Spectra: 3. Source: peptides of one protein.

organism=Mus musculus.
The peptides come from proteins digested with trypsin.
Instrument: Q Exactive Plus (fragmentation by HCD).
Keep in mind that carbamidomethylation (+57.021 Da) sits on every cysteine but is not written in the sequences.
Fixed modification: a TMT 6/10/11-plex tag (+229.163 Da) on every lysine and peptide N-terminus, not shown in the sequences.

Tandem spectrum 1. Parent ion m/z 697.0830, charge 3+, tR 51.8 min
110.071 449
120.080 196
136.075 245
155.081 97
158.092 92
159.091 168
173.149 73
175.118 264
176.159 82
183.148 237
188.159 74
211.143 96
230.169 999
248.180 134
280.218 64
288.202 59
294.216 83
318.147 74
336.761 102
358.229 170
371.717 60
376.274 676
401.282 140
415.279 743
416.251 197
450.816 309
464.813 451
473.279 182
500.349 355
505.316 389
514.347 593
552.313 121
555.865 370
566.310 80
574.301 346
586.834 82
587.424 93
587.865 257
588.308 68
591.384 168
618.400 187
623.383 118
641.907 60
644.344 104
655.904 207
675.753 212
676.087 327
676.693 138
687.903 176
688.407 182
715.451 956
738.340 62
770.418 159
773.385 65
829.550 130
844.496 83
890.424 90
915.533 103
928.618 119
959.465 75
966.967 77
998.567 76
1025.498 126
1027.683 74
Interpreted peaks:
230.169 → whole tag
715.451 → y4+
415.279 → b3++
376.274 → y1+
514.347 → b5++
464.813 → b4++
505.316 → y2+
676.087 → precursor-CH4SO+++ M+1
587.865 → b6++
183.148 → PL-CO internal
675.753 → precursor-CH4SO+++
618.400 → y3+
688.407 → b8++ M+1
687.903 → b8++
358.229 → y4++
829.550 → b3+
928.618 → b4+
623.383 → b7++
915.533 → y6+
211.143 → PL internal
587.424 → b1+
294.216 → b1++
844.496 → y5+
998.567 → y7-CH4SO+
318.147 → VM(+15.99)A internal
1027.683 → b5+
Best candidate: KIEVVM(+15.99)AEPLEK
Confidence in the match: 0.90

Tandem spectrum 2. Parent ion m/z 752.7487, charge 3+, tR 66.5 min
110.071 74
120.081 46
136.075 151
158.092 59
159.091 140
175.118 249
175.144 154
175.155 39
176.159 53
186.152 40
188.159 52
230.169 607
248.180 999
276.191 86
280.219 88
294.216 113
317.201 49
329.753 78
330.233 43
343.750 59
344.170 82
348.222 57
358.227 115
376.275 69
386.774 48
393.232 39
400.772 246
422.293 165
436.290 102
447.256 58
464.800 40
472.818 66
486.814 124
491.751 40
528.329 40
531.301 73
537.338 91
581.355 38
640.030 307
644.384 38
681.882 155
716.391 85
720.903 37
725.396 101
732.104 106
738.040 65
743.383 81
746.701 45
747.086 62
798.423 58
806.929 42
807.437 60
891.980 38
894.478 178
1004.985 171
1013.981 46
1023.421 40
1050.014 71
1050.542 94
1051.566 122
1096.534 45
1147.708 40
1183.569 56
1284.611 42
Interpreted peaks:
230.169 → whole tag
175.118 → y1+
400.772 → b3++
894.478 → y7+
681.882 → b9++
136.075 → imm Y
159.091 → imm W
486.814 → b5++
294.216 → b1++
436.290 → b4++
725.396 → b10++
537.338 → b6++
716.391 → b10-H2O++
344.170 → y2-NH3+
531.301 → y4+
807.437 → b11++ M+1
343.750 → b2++
158.092 → y1-NH3+
447.256 → YIGL internal
798.423 → b11-NH3++
1183.569 → y10+
1096.534 → y9+
806.929 → b11++
1284.611 → y11+
528.329 → b6-H2O++
644.384 → y5+
891.980 → b13++
Best candidate: KVNATTSSDSYIGLWR
Confidence in the match: 0.99

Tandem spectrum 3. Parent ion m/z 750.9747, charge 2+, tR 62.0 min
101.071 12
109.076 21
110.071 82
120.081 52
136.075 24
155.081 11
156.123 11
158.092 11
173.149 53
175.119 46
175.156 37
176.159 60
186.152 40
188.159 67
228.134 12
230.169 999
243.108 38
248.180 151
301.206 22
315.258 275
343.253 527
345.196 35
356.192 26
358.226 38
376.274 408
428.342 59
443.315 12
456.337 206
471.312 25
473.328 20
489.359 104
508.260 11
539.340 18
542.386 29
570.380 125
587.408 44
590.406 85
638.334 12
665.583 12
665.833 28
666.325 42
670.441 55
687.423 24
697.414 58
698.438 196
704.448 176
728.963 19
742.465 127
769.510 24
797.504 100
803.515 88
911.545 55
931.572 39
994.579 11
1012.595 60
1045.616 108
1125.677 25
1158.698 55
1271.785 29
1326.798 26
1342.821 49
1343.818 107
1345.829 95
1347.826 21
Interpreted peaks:
230.169 → whole tag
343.253 → b1+
376.274 → y1+
315.258 → a1+
456.337 → b2+
698.438 → b4+
704.448 → y4+
742.465 → precursor-NH3++
570.380 → b3+
1045.616 → y7+
489.359 → y2+
797.504 → b5+
803.515 → y5+
590.406 → y3+
1012.595 → b7+
428.342 → a2+
670.441 → a4+
1158.698 → y8+
911.545 → b6+
931.572 → y6+
243.108 → NQ internal
542.386 → a3+
356.192 → INQ internal
1125.677 → b8+
769.510 → a5+
687.423 → y4-NH3+
101.071 → imm Q
228.134 → IN internal
994.579 → b7-H2O+
Best candidate: LINQVNTIK
Confidence in the match: 0.99

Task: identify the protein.
FRY like transcription coactivator (Fryl, F8VQ05).